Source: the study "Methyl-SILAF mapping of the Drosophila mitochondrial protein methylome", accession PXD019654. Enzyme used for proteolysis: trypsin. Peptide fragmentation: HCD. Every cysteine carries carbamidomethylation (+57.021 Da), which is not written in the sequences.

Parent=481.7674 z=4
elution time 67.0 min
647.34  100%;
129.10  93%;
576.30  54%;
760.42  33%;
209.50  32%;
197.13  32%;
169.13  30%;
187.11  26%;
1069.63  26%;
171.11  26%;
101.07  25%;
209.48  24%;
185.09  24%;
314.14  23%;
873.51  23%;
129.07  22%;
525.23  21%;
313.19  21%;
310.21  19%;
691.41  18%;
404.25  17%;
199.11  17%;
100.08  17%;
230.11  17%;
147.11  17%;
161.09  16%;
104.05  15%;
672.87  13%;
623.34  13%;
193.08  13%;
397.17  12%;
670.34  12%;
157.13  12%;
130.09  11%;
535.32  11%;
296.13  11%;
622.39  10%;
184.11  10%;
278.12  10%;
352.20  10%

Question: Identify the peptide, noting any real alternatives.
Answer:
- GATPTDPSKPVLLAGDKEK [99%]

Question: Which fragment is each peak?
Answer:
  101.07 a2
  129.07 b2
  129.10 y1-H2O
  130.09 y1-NH3
  147.11 y1
  169.13 int PV-CO
  171.11 int TP-CO
  185.09 int PS
  197.13 int PV
  199.11 int TP
  230.11 b3
  296.13 int PTD-H2O
  310.21 int PVL
  313.19 int PSK
  314.14 int PTD
  404.25 y3
  525.23 b6-H2O
  535.32 y10^2
  576.30 y5
  622.39 int PSKPVL
  647.34 y6
  691.41 y13^2
  760.42 y7
  873.51 y8
  1069.63 y10

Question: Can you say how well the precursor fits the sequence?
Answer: The error is +4.8 ppm, given a calculated m/z of 481.7651.

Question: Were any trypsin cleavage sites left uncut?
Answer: The peptide has 1, after K17.

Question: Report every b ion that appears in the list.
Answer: b2 and b3.

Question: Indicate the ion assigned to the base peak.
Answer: The peak at m/z 647.34 is y6: the last 6 residues (AGDKEK), charge 1+.